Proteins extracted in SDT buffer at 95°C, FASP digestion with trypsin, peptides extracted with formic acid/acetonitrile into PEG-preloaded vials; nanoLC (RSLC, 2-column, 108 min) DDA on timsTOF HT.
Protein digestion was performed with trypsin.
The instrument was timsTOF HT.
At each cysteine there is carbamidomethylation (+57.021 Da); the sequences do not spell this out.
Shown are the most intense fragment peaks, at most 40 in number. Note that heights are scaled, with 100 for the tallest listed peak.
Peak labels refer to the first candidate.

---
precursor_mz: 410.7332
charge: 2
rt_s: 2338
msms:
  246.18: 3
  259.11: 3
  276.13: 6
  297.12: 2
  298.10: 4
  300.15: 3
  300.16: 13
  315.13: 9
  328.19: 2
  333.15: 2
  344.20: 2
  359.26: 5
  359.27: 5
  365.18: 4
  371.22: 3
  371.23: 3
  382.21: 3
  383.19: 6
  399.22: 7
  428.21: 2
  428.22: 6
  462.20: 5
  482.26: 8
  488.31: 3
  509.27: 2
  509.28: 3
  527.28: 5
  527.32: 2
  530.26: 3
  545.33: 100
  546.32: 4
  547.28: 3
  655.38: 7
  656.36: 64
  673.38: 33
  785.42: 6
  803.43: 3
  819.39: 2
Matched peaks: 246.18 is y2+, 359.26 is y3+, 488.31 is y4+, 545.33 is y5+, 673.38 is y6+, 276.13 is b2+, 333.15 is b3+, 462.20 is b4+, 527.32 is y5-H2O+, 655.38 is y6-H2O+, 656.36 is y6-NH3+, 328.19 is y6-H2O++, 259.11 is b2-NH3+, 300.16 is int(GEL), 399.22 is int(GELV)
Rank 1: FQGELVK
Confidence: confident, 99%
Modified residues: none
Chemical formula: C38H61N9O11
Share of listed intensity explained: 74%
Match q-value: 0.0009